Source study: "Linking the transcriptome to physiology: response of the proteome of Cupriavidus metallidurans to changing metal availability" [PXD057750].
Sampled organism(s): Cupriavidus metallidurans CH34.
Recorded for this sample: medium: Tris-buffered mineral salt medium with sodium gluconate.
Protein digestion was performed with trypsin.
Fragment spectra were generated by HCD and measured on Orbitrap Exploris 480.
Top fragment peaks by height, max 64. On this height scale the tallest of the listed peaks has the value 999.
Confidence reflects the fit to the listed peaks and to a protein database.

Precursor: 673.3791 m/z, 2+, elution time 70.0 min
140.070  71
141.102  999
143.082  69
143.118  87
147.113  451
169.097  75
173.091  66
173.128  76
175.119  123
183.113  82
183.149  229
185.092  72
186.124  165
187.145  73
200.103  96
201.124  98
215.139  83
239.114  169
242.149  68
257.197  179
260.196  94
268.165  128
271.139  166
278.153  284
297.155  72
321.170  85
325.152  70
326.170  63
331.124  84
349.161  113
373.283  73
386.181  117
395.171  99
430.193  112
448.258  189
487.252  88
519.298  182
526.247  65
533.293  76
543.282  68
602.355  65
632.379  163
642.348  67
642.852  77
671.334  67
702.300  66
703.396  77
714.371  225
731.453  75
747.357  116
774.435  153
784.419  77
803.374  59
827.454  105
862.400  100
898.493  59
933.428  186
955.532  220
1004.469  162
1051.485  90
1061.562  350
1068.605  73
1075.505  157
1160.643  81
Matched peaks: 147.113 y1, 278.153 y2, 448.258 y4, 519.298 y5, 632.379 y6, 731.453 y7, 1061.562 y10, 1160.643 y11, 487.252 b4, 714.371 b6, 827.454 b7, 898.493 b8, 955.532 b9, 1068.605 b10, 268.165 b2-NH3, 257.197 a2, 242.149 int IAG, 331.124 int SDQ, 430.193 int VSDQ
Plausible peptides: {"K(cam)VSDQVIAGLMK": 0.75, "(cam)-KVSDQVIAGLMK": 0.10}
Protein match: Glutamate and aspartate transporter subunit periplasmic-binding component of ABC superfamily (gltI, Q1LRE1) | Species: Cupriavidus metallidurans